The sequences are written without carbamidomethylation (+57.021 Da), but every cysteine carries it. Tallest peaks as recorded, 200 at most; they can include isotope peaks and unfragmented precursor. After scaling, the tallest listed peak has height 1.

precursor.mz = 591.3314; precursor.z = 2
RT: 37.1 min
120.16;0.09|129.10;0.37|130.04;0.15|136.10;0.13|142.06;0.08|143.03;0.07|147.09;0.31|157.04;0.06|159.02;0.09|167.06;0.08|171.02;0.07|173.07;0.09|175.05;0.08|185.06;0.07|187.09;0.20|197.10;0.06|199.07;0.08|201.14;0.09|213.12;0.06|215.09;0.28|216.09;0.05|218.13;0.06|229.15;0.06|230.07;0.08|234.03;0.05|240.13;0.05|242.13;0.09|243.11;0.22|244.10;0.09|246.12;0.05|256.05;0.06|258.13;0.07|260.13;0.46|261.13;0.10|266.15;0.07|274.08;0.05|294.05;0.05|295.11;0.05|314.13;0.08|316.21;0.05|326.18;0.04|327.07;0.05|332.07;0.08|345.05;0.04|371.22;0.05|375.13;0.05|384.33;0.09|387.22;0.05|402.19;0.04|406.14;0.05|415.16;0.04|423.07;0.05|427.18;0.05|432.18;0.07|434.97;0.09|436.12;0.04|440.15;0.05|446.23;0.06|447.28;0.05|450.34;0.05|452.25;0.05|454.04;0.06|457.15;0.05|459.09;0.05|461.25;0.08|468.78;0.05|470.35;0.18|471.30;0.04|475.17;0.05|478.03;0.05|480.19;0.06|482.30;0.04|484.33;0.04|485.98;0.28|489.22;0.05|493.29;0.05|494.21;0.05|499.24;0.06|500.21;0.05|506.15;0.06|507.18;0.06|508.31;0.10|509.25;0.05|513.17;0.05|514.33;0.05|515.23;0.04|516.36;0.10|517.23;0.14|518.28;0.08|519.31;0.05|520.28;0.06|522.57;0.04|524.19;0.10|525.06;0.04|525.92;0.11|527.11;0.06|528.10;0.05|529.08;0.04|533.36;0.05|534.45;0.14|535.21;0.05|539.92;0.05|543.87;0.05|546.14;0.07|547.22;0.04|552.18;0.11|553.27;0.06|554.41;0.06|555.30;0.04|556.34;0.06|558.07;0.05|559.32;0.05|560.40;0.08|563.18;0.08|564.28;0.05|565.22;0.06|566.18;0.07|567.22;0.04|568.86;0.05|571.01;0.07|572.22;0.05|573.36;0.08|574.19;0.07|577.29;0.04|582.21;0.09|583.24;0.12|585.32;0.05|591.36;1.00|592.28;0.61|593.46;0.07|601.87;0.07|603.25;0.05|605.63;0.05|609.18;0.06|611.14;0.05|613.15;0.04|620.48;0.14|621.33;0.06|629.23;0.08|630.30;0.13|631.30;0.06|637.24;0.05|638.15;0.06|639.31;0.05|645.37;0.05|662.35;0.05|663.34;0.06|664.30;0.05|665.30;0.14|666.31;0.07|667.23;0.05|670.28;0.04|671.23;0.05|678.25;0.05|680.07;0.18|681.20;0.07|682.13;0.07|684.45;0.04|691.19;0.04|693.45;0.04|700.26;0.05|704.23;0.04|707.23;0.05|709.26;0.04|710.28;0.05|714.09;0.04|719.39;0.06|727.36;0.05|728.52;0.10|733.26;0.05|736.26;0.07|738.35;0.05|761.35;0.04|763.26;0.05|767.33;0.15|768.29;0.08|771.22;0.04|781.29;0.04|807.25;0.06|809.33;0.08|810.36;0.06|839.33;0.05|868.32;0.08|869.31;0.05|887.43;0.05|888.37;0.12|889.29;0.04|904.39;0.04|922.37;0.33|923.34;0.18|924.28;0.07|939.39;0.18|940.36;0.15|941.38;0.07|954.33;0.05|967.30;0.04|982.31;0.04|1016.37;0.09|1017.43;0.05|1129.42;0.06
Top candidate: LEATHIAADIK
Match probability: 99%
Calculated mass: 1180.6452 Da
Cleavages seen: 9 of 10
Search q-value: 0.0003
Source protein: UspA domain-containing protein (A0A913XP47)
Position in protein: 82-92
Species: Exaiptasia diaphana
Precursor neutral mass: 1180.648 Da
Peak annotations:
* 129.10 = y1-H2O
* 147.09 = y1
* 215.09 = a2
* 242.13 = y2-H2O
* 243.11 = b2
* 260.13 = y2
* 314.13 = b3
* 375.13 = y3
* 415.16 = b4
* 446.23 = y4
* 470.35 = y9^2
* 517.23 = y5
* 552.18 = b5
* 630.30 = y6
* 631.30 = y6 M+1
* 665.30 = b6
* 666.31 = b6 M+1
* 736.26 = b7
* 767.33 = y7
* 768.29 = y7 M+1
* 904.39 = b9-H2O
* 922.37 = b9
* 923.34 = b9 M+1
* 939.39 = y9

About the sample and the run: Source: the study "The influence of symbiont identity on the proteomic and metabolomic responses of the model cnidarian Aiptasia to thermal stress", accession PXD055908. Organism: Exaiptasia diaphana. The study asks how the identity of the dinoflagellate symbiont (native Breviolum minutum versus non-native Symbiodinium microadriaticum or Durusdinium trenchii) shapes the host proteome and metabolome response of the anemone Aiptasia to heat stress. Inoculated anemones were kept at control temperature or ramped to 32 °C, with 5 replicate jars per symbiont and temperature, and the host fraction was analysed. Experimental condition: material: host tissue fraction (symbionts removed). Protein cleavage by trypsin. Instrument = Orbitrap Fusion Lumos; fragmentation = HCD. Low-resolution MS/MS; allow 0.5 m/z on fragment masses.